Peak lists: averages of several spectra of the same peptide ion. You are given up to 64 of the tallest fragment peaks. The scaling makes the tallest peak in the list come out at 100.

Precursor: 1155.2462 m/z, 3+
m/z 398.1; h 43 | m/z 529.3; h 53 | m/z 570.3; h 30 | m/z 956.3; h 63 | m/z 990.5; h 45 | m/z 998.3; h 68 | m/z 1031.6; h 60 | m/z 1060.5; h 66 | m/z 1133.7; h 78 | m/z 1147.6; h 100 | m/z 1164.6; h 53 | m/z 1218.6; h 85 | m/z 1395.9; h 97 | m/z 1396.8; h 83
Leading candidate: YIDHGSPADQ(deam)LAEAGLTPSHIAASVFNILGQNR
P(correct): 0.90
PTMs: deamidation on Q10; Elemental formula: C152H235N43O50
Explained peaks:
1060.5: y9
1147.6: y10
1218.6: y11
998.3: y19++
1133.7: y22++
1395.9: y27++
529.3: b4
956.3: b9
1031.6: b20++
570.3: y5-NH3

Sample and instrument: Species: Zea mays. Fragmentation = HCD. Low-resolution MS/MS; allow 0.5 m/z on fragment masses.